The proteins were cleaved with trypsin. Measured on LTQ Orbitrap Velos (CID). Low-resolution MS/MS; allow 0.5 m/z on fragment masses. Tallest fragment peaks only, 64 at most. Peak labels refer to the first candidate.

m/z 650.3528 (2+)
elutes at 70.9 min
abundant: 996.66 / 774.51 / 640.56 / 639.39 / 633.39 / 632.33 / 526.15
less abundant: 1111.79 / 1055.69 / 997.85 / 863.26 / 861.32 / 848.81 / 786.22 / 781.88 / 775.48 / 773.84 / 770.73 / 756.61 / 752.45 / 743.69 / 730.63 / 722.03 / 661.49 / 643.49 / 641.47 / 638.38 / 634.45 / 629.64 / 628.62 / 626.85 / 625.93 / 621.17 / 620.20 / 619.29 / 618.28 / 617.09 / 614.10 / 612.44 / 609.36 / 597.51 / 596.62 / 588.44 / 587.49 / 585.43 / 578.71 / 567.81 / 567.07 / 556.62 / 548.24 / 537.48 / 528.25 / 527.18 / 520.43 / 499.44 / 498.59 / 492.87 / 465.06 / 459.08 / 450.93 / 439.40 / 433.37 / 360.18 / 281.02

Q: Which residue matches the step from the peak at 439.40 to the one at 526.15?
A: Difference 86.75, in line with serine (S) (residue mass 87.03).

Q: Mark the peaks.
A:
  639.39 y6
  526.15 y5
  774.51 b7
  996.66 y9
  640.56 y6 M+1
  661.49 b6
  1111.79 y10
  527.18 y5 M+1
  556.62 y10^2+
  756.61 b7-H2O
  752.45 y7
  775.48 b7 M+1
  439.40 y4
  1055.69 b10
  861.32 b8
  997.85 y9 M+1
  643.49 b6-H2O
  548.24 b5
  520.43 a5

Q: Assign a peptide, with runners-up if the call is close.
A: {"TSDPFILSGHIL": 0.99}

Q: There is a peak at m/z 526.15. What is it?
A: m/z 526.15 is y5: the last 5 residues (SGHIL), charge 1+.

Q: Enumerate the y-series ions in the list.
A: y4, y5, y6, y7, y9 and y10.

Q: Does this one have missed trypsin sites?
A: Missed cleavages: none.